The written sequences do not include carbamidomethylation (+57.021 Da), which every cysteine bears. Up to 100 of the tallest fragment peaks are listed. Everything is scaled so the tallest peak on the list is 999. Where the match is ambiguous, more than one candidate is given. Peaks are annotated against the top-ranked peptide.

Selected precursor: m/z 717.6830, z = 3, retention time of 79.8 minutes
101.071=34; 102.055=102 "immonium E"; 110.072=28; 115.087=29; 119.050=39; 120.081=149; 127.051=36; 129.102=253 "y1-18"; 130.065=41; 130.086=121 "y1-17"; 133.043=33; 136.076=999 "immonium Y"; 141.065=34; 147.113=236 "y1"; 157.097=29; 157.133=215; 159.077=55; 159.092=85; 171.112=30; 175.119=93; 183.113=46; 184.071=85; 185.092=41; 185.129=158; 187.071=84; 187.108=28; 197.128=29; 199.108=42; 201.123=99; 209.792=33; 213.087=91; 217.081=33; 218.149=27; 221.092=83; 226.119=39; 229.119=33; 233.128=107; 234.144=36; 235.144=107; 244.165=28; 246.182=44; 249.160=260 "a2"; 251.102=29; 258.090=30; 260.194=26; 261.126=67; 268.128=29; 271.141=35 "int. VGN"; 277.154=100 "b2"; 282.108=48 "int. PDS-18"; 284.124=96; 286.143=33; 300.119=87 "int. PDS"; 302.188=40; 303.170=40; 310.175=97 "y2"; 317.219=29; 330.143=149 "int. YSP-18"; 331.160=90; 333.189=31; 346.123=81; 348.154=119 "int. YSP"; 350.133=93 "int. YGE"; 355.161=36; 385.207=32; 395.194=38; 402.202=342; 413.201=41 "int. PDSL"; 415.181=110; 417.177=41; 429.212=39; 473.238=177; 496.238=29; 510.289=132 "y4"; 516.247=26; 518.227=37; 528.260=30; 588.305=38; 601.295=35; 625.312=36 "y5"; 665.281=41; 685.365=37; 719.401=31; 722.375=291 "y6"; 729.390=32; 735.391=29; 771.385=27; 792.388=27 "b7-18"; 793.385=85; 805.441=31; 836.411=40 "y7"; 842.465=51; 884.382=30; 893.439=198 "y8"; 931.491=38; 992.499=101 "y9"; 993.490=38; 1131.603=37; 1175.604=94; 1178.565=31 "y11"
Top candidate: LYSPYSVYGEVGNPDSLYK (99%)
Modified residues: none | Formula: C100H143N21O32 | Error: +3.0 ppm | Bond coverage: 10 of 18 | Neutral mass: 2150.027 Da | Residues the ladder does not order: L1-Y2, S3-Y8, G9-E10, S16-L17

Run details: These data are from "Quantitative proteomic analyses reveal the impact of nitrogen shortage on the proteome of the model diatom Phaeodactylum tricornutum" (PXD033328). Biological source: Phaeodactylum tricornutum. Experimental condition: strain: Pt1 CCMP2561; material: cells; time: 7 days. Enzyme: trypsin. Instrument: Q Exactive HF; fragmentation: HCD.